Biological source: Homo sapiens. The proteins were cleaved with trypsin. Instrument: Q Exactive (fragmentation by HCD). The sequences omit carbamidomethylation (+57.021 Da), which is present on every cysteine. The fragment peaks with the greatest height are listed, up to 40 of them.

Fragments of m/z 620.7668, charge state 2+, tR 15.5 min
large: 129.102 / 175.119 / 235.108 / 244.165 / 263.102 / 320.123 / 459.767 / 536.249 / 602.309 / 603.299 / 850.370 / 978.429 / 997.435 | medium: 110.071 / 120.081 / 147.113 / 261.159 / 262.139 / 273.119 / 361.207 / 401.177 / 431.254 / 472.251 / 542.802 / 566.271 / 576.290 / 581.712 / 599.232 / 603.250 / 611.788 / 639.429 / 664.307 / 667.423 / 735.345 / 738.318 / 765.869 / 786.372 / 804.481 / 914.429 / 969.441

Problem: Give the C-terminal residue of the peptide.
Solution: K, that is, lysine.

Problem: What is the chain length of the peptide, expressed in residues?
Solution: 12 residues in total.

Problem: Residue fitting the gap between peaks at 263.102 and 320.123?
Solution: Subtraction gives 57.021, which matches the residue mass of glycine (G) (57.021).

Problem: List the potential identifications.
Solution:
#1 DFGADAQGAM[Oxidation]NK: firm

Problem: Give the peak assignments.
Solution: F immonium (120.08), y(1)-H2O (129.10), y(1) (147.11), a(2) (235.11), y(2) (261.16), b(2) (263.10), b(3) (320.12), y(5)-CH4SO (472.25), y(5) (536.25), y(6) (664.31), y(7) (735.35), y(8)-CH4SO (786.37), y(8) (850.37), y(10)-CH4SO (914.43), y(10) (978.43)

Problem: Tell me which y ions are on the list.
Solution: y1, y2, y5, y6, y7, y8 and y10.

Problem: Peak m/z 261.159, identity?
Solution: The peak at m/z 261.159 is assigned to y(2), which represents the last 2 residues (NK), charge 1+.